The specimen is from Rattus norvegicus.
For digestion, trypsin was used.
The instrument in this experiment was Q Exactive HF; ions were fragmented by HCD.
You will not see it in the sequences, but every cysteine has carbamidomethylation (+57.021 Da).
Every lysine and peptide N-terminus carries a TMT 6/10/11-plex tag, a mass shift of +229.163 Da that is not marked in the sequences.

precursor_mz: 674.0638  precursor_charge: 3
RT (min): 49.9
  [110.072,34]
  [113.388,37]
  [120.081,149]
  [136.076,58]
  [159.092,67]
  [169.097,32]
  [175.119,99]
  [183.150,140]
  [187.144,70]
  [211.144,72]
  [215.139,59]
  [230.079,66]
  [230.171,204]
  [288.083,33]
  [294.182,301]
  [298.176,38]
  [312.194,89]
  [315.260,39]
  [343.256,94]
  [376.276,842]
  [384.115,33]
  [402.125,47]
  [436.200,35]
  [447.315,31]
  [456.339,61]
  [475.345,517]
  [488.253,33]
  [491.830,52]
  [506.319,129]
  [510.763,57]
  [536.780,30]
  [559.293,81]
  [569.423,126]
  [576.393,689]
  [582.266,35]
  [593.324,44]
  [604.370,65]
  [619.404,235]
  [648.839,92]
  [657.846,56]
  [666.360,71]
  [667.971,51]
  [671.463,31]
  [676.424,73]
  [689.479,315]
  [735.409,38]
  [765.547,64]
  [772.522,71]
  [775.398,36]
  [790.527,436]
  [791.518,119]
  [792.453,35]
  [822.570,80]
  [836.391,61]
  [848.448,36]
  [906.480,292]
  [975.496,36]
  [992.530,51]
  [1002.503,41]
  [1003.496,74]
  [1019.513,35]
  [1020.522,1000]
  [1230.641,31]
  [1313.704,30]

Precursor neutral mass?
2019.170 Da, calculated as (m/z − 1.00728) × 3.

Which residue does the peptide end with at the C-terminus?
Lysine (K).

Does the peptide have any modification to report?
The answer is no.

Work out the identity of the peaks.
1020.522  b7
376.276  y1
576.393  y3
475.345  y2
790.527  y5
689.479  y4
294.182  PLT-H2O internal
906.480  b6
619.404  b3
230.171  whole tag
183.150  PL-CO internal
506.319  b2
343.256  b1
312.194  PLT internal
1003.496  b7-NH3
676.424  b4
211.144  PL internal
772.522  y5-H2O
187.144  LT-CO internal
230.079  DN internal
215.139  LT internal
136.076  immonium Y
491.830  y7-H2O++
992.530  a7
402.125  GDDN internal
1002.503  b7-H2O
315.260  a1
288.083  GDD internal
671.463  y4-H2O
1313.704  b10-H2O

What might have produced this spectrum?
IYIGDDNPLTLTVK
Estimated confidence: 0.99

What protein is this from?
Integrin subunit alpha V (Itgav, F1LZX9), residues 647 to 660.

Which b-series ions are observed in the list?
b1, b2, b3, b4, b6 and b7.